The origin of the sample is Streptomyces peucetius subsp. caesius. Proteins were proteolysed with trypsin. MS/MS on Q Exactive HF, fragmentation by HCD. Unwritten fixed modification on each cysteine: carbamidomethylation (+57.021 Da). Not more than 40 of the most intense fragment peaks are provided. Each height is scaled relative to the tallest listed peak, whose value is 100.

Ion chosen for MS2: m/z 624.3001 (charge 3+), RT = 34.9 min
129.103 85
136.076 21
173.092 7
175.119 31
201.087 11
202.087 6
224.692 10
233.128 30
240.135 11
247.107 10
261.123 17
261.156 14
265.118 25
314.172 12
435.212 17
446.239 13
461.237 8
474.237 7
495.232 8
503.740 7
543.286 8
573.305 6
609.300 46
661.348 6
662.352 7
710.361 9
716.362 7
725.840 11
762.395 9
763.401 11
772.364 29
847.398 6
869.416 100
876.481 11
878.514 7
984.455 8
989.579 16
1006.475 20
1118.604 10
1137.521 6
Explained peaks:
y1 +R: 175.12
y4 +AAE: 446.24
y5 +Y: 609.30
y6 +Y: 772.36
y7 +P: 869.42
y7(2+): 435.21
y8 +H: 1006.48
y8(2+): 503.74
y9 +M: 1137.52
y12(2+) +AEL: 725.84
y8-NH3(2+): 495.23
b4-H2O: 474.24
b6-H2O: 716.36
b7-H2O: 847.40
b8-H2O: 984.46
a2: 265.12
int(AE-CO): 173.09
int(AE): 201.09
int(PY-CO): 233.13
int(PY): 261.12
int(AEL): 314.17
imm Y: 136.08
Interpretation: EYKAELMHPYYAAER 0.99
Formula: C85H123N21O25S
Monoisotopic mass: 1869.8720 Da
Matched intensity: 64%
Cleavages seen: 8 of 14
Observed mass: 1869.878 Da
Order not fixed by the main ion series: E1-K3, A4-L6, A12-E14
Probably mixed in: KELLTSIAEGGK, 2+, precursor 623.36. Ions: y3 261.16, y5 461.24, y7 661.35, y8 762.40